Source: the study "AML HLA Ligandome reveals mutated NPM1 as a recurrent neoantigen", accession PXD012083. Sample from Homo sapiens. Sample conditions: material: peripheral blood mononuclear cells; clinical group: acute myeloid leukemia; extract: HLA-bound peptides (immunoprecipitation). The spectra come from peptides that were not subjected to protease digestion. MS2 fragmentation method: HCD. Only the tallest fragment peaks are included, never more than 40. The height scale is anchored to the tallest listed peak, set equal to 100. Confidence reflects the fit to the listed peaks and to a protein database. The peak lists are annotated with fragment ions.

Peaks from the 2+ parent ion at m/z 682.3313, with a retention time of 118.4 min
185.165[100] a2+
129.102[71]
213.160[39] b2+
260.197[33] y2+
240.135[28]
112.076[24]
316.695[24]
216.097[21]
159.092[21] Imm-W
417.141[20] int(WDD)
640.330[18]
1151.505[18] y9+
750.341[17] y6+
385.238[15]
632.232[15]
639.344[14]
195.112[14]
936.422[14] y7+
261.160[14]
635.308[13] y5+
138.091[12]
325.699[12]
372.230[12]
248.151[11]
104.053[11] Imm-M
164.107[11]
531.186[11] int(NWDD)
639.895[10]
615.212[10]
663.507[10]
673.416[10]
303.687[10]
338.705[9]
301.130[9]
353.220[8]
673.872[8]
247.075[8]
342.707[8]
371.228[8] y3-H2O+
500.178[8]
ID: IVTNWDDMEKI - almost certain, 99%
PTMs: none
Chemical formula: C60H94N14O20S
Calculated mass: 1362.6490 Da
Cleavages seen: 5 of 10
Precursor neutral mass: 1362.648 Da
Stretches of unproven order: I1-V2, T3-N4, D7-E9, K10-I11